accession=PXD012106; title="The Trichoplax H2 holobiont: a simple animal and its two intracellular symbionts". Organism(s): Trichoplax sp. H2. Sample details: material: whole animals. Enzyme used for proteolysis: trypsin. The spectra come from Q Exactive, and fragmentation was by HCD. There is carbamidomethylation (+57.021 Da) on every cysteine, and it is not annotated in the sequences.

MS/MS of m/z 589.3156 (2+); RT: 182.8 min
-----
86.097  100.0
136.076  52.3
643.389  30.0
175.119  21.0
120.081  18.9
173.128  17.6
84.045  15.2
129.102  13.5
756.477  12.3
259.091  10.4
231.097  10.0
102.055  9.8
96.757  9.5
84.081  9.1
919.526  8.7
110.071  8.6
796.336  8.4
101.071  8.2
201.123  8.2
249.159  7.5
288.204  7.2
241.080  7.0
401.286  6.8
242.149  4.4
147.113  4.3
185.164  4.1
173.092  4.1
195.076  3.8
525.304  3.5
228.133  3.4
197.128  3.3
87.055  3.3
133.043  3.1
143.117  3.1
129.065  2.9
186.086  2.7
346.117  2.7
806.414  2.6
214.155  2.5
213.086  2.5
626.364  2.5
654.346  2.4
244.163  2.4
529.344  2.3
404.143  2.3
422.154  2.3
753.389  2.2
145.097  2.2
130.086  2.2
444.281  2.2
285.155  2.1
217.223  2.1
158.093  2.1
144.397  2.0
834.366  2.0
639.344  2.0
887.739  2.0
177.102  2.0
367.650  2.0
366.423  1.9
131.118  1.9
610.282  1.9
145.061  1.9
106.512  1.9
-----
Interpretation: EEYINQLIR
Confidence in the match: confident, 99%
Also possible: -
Modifications: none
Elemental formula: C52H84N14O17
Theoretical neutral mass: 1176.6139 Da
Mass error: +2.3 ppm
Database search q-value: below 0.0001
Residues whose order the peaks leave open: none
Ion assignments: 86.097 = immonium L/I | 136.076 = immonium Y | 643.389 = y(5) | 175.119 = y(1) | 84.045 = immonium E-H2O | 756.477 = y(6) | 259.091 = b(2) | 231.097 = a(2) | 102.055 = a(1) | 919.526 = y(7) | 101.071 = immonium Q | 288.204 = y(2) | 241.080 = b(2)-H2O | 401.286 = y(3) | 242.149 = int. QL | 228.133 = int. IN | 87.055 = immonium N | 214.155 = int. QL-CO | 626.364 = y(5)-NH3 | 529.344 = y(4) | 404.143 = b(3)-H2O | 422.154 = b(3) | 158.093 = y(1)-NH3